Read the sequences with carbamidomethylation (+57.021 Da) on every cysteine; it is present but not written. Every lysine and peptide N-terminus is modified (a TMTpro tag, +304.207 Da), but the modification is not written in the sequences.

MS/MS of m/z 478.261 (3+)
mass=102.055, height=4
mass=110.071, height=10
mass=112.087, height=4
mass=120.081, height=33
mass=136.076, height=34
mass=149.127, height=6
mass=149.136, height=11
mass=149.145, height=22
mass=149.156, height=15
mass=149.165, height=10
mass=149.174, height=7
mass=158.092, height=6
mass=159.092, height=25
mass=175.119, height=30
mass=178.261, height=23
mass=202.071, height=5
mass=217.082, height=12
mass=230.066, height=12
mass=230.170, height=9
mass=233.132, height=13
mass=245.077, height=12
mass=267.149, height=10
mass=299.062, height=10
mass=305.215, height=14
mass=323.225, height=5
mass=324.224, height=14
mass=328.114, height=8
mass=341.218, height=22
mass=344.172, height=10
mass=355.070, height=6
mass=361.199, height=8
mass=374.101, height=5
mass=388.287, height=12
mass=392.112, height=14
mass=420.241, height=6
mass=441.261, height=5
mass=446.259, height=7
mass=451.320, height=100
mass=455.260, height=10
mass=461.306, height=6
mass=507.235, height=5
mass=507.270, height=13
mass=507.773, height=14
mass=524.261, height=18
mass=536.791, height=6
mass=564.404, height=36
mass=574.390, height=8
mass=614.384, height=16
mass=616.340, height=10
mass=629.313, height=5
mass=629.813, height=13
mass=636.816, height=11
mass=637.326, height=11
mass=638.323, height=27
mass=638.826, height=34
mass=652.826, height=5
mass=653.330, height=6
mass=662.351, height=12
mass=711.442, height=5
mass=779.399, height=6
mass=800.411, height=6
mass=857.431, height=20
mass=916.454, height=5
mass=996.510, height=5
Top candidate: DRGYIYWR (99%)
Molecular formula: C61[13C]7H98N16[15N]2O16 | Monoisotopic mass: 1431.7584 Da | Observed mass: 1431.761 Da | Order taken from the database: Y4-I5
Interpreted peaks:
m/z 112.087: imm R-NH3
m/z 136.076: imm Y
m/z 158.092: y1-NH3
m/z 159.092: imm W
m/z 175.119: y1
m/z 305.215: cleaved tag
m/z 344.172: y2-NH3
m/z 361.199: y2
m/z 420.241: b1
m/z 446.259: b5-H2O++
m/z 455.260: b5++
m/z 507.235: y3-NH3
m/z 507.270: y7++
m/z 507.773: y7++ isotope
m/z 524.261: y3
m/z 536.791: b6++
m/z 616.340: b3-NH3
m/z 779.399: b4-NH3
m/z 800.411: y5
m/z 857.431: y6
m/z 996.510: y7-NH3

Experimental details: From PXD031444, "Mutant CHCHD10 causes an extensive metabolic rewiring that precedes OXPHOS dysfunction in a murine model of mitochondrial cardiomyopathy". The biological source of the sample is Mus musculus. Sample details: material: heart. Digest: trypsin. The peptide ions were fragmented by HCD; the mass spectrometer was Orbitrap Fusion Lumos.